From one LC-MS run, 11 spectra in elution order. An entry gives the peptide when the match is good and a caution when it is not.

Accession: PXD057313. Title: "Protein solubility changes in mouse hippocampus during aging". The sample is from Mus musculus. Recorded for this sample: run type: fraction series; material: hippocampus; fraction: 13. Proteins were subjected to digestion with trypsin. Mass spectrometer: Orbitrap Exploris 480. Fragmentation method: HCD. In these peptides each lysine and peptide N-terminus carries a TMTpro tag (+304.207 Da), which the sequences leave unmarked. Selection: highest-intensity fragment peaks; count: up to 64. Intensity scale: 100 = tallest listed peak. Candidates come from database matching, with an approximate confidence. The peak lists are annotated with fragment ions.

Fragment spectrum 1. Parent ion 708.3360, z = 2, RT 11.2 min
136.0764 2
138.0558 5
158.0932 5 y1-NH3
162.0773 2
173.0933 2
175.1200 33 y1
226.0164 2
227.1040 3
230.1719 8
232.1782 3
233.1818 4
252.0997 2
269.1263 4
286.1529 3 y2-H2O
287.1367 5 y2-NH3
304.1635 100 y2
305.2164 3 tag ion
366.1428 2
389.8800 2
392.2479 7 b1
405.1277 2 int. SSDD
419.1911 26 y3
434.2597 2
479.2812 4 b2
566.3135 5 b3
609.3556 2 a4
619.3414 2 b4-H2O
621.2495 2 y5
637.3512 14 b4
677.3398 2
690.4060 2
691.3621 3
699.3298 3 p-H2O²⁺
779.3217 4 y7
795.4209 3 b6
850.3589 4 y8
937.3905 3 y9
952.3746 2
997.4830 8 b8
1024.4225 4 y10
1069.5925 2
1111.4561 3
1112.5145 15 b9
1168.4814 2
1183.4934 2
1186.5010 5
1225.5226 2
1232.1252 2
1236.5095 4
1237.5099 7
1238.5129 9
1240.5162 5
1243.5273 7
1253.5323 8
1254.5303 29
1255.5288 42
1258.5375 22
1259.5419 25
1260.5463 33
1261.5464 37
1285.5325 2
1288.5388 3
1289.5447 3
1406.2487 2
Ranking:
1. SSSAASSDDER	near certain
Calculated mass: 1414.6497 Da | Precursor mass error: +5.5 ppm | Matched intensity: 46% | Organism: Mus musculus | Measured neutral mass: 1414.657 Da | Stretches of unproven order: A5-S6, S7-D8

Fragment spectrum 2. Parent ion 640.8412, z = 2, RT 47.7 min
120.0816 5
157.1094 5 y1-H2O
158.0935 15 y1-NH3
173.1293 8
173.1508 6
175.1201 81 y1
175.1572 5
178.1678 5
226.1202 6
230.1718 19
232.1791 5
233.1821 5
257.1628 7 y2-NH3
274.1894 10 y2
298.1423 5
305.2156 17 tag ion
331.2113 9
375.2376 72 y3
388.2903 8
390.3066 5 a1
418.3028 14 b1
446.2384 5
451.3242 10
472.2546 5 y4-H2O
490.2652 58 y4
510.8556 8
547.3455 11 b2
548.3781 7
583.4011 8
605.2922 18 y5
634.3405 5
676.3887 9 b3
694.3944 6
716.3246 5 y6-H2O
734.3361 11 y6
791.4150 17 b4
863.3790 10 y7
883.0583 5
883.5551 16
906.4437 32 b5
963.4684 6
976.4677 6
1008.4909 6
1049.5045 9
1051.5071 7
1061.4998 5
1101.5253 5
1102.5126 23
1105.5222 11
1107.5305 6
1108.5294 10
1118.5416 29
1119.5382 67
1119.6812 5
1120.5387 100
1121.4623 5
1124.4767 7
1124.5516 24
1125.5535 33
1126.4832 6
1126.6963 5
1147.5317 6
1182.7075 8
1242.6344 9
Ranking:
1. LEEDDTVR	near certain
Calculated mass: 1279.6581 Da | Precursor mass error: +7.6 ppm | Matched intensity: 42% | Organism: Mus musculus | Measured neutral mass: 1279.668 Da | Stretches of unproven order: none

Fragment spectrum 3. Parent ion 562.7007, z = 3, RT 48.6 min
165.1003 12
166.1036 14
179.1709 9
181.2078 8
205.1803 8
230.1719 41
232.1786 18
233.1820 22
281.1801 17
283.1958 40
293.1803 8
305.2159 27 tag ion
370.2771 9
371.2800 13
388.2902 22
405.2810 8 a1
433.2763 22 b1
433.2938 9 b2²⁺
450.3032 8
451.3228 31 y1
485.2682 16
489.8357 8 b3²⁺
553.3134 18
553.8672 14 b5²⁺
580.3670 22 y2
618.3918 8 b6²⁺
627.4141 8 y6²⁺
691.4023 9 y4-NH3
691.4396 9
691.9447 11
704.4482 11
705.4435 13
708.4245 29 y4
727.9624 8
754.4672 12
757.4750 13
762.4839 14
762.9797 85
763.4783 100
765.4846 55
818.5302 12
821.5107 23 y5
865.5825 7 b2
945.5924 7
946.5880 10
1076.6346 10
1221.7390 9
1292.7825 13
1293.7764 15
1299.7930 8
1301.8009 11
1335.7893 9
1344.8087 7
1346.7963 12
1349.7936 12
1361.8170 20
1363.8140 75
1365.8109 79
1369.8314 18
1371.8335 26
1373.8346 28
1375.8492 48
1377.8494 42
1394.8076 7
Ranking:
1. QKIAGEK	likely
Measured neutral mass: 1685.080 Da

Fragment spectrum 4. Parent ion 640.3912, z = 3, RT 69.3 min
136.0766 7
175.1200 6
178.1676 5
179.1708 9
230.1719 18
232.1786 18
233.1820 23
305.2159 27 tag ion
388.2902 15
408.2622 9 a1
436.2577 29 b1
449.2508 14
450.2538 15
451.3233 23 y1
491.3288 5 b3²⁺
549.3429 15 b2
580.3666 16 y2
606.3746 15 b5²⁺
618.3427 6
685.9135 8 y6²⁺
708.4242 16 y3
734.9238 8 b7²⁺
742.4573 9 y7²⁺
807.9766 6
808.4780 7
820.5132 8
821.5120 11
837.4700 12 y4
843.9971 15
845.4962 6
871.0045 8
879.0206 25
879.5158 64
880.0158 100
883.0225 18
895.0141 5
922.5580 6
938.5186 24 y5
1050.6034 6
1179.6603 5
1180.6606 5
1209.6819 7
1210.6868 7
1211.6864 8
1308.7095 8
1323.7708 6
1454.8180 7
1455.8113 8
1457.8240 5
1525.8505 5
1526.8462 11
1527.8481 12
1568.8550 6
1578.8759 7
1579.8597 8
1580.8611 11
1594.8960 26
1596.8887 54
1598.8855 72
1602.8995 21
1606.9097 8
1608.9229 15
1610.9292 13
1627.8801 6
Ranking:
1. MIKTEQEK	near certain
Calculated mass: 1918.1379 Da | Precursor mass error: +7.2 ppm | Matched intensity: 22% | Measured neutral mass: 1918.152 Da | Stretches of unproven order: none

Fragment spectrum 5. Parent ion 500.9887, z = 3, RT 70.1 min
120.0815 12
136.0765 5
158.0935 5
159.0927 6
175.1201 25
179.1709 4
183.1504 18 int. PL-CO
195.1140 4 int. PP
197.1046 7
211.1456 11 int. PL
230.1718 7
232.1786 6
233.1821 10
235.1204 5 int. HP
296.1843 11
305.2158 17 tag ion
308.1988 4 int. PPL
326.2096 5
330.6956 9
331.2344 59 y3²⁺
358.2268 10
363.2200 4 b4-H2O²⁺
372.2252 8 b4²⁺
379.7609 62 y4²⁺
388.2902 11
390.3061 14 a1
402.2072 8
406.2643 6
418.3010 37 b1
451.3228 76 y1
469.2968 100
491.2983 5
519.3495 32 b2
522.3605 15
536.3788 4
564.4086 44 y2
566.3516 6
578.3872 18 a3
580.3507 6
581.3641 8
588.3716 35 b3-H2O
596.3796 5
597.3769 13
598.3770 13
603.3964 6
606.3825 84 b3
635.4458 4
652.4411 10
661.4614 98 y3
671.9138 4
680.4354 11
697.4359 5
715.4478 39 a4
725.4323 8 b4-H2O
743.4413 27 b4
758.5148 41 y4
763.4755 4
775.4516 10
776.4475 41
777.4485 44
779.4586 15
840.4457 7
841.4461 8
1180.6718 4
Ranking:
1. ITSHPPLK	very likely
Calculated mass: 1499.9321 Da | Precursor mass error: +8.1 ppm | Matched intensity: 60% | Organism: Mus musculus | Measured neutral mass: 1499.944 Da | Stretches of unproven order: none

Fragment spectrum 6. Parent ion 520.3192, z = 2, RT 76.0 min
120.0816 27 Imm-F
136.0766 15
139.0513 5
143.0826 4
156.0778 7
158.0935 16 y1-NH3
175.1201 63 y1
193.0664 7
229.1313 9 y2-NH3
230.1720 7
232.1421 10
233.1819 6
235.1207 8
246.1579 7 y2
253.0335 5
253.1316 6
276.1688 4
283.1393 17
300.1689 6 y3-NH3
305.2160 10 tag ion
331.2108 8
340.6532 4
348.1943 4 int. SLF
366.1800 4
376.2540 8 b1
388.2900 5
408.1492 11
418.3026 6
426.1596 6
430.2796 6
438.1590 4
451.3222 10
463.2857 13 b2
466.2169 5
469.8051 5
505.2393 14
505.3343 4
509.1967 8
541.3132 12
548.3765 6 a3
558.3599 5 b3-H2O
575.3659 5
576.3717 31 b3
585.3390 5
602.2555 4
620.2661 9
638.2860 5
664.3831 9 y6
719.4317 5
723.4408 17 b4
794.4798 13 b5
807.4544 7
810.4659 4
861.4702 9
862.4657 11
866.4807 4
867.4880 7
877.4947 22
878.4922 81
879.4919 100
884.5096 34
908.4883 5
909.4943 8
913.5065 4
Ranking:
1. ASLFAAR	very likely
Calculated mass: 1038.6147 Da | Precursor mass error: +8.8 ppm | Matched intensity: 31% | Organism: Mus musculus | Measured neutral mass: 1038.624 Da | Stretches of unproven order: none

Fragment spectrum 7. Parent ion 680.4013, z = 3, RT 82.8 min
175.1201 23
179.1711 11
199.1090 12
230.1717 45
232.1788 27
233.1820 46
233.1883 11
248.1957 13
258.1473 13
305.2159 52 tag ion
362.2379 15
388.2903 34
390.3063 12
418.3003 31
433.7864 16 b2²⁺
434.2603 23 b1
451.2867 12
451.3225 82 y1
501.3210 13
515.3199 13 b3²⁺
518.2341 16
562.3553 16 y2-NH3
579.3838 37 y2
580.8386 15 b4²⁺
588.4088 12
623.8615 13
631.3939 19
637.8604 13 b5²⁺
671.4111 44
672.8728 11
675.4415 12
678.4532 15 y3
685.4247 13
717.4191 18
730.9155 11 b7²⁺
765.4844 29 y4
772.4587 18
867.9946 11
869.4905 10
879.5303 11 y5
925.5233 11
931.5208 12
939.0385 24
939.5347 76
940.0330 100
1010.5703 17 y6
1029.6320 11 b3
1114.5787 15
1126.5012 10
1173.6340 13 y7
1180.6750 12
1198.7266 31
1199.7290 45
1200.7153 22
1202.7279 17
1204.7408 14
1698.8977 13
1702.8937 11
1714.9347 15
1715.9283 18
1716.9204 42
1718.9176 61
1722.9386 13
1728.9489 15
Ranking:
1. EKYMNSVQK	near certain
Calculated mass: 2038.1703 Da | Precursor mass error: +5.8 ppm | Matched intensity: 26% | Organism: Mus musculus | Measured neutral mass: 2038.182 Da | Stretches of unproven order: none

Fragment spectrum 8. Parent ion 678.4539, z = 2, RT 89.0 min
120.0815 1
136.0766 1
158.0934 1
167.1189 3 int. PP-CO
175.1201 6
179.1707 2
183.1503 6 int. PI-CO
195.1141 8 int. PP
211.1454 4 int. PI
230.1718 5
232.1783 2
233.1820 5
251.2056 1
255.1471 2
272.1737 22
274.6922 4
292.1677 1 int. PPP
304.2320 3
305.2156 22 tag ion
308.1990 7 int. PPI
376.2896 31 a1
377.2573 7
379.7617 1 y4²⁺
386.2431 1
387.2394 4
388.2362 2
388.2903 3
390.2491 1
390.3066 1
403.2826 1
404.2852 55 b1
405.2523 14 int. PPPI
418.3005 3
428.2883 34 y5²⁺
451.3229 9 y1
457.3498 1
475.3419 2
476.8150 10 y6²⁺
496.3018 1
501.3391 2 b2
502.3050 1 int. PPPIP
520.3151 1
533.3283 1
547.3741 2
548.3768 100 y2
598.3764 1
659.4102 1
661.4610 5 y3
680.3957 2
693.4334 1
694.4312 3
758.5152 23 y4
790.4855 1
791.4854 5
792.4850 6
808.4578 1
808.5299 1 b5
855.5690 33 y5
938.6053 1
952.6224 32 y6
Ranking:
1. VPPPIPK	toss-up
2. VPPPLPK	toss-up
Mass alone cannot separate the I and L versions.
Measured neutral mass: 1354.893 Da

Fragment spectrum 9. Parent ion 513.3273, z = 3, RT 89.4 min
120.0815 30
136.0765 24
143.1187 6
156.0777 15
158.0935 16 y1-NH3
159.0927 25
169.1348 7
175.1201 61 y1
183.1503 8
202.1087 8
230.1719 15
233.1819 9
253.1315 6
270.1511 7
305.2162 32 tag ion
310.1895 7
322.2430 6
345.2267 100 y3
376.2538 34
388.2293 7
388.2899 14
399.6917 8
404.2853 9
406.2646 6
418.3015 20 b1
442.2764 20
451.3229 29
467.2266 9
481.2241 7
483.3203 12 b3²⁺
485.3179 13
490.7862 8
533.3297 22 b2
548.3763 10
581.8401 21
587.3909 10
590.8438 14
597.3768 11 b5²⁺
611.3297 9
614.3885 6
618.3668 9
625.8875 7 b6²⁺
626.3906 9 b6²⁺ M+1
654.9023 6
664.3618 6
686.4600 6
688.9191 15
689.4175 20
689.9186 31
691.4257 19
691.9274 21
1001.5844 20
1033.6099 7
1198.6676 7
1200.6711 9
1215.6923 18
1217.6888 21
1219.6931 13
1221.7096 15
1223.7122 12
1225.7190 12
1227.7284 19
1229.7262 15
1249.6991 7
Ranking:
1. LDKLDGLR	likely
Measured neutral mass: 1536.960 Da

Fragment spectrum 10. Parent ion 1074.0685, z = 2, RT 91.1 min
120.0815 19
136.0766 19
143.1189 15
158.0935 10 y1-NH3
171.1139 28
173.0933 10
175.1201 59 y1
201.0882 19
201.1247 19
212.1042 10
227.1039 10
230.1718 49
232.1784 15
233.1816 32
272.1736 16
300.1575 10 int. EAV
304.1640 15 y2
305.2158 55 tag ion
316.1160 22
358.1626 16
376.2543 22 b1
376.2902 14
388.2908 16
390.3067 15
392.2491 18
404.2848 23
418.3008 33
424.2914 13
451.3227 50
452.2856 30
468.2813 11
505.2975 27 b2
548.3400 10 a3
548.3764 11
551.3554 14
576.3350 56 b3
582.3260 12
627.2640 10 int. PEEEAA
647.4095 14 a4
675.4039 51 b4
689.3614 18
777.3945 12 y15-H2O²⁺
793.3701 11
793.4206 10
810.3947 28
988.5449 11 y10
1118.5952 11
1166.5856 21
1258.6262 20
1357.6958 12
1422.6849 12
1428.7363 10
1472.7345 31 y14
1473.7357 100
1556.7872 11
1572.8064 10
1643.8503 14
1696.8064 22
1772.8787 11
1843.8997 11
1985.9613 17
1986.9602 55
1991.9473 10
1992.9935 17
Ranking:
1. AEAVPEEEAAASVATLER	very likely
Calculated mass: 2146.1078 Da | Precursor mass error: +6.8 ppm | Matched intensity: 28% | Organism: Mus musculus | Measured neutral mass: 2146.122 Da | Stretches of unproven order: P5-E8, A9-L16

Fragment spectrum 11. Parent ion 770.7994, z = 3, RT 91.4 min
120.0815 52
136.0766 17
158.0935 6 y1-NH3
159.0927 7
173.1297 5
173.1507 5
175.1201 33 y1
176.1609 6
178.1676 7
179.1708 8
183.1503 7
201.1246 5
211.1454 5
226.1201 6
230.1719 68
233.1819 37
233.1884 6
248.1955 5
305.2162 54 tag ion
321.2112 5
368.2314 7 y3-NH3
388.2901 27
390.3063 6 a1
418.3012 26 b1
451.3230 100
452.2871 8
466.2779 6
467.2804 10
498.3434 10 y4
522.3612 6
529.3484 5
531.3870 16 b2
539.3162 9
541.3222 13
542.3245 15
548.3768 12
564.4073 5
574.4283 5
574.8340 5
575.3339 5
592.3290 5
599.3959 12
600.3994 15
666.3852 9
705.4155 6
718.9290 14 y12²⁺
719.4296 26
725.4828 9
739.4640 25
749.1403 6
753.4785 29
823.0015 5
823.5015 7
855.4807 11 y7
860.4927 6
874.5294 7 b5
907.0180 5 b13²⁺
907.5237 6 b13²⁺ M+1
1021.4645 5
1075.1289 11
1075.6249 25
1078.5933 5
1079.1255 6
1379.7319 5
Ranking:
1. LLEVDNRVVLPMELPIR	toss-up
Measured neutral mass: 2309.376 Da